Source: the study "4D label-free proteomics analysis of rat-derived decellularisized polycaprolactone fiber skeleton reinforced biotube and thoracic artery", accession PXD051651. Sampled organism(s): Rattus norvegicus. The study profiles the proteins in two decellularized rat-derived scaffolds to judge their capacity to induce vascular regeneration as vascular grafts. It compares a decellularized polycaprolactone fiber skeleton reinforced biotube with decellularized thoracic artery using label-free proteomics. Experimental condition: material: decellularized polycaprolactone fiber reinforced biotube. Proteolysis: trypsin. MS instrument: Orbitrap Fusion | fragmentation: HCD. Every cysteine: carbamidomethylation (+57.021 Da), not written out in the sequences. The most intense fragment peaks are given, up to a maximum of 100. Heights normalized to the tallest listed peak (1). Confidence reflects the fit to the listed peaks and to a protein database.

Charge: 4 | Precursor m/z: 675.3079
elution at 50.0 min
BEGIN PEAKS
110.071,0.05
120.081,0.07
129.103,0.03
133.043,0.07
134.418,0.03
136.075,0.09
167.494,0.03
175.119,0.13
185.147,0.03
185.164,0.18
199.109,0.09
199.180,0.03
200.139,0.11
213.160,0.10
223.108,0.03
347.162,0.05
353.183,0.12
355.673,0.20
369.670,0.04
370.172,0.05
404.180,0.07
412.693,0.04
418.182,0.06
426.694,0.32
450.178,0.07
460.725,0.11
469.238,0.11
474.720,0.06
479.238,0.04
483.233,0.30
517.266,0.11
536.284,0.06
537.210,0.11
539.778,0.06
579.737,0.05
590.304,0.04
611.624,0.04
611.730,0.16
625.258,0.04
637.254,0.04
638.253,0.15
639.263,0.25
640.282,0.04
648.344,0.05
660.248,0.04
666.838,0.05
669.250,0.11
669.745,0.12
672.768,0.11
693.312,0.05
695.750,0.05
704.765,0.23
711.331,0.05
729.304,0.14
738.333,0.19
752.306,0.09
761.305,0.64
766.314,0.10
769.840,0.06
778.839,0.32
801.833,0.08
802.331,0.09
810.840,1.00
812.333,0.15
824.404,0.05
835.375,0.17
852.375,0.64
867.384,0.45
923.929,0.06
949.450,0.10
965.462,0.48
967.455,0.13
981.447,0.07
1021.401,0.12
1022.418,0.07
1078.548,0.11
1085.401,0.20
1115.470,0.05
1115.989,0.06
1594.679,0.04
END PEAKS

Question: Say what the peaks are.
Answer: 175.119 -> y1 +R; 450.178 -> y3 +CD; 537.210 -> y4 +S; 638.253 -> y5 +T; 766.314 -> y6 +Q; 1085.401 -> y9 +GM[Oxidation]D; 611.730 -> y10^2 +H; 669.250 -> y11^2 +D; 704.765 -> y12^2 +A; 761.305 -> y13^2 +L; 810.840 -> y14^2 +V; 867.384 -> y15^2 +I; 923.929 -> y16^2 +I; 479.238 -> b4; 639.263 -> b5 +C; 738.333 -> b6 +V; 369.670 -> b6^2; 852.375 -> b7 +N; 426.694 -> b7^2; 965.462 -> b8 +I; 483.233 -> b8^2; 1078.548 -> b9 +I; 539.778 -> b9^2; 1021.401 -> y9-64; 579.737 -> y10-64^2; 660.248 -> y11-18^2; 672.768 -> y12-64^2; 695.750 -> y12-18^2; 729.304 -> y13-64^2; 752.306 -> y13-18^2; 778.839 -> y14-64^2; 801.833 -> y14-18^2; 802.331 -> y14-17^2; 418.182 -> b7-17^2; 474.720 -> b8-17^2; 200.139 -> a2; 185.164 -> internal IV-28; 213.160 -> internal IV; 110.071 -> imm(H); 133.043 -> imm(C(cam)); 669.745 -> y11^2 isotope

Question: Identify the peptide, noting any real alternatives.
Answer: NLHNCVNIIVLADHGM[Oxidation]DQTSCDR
Reliability: 99%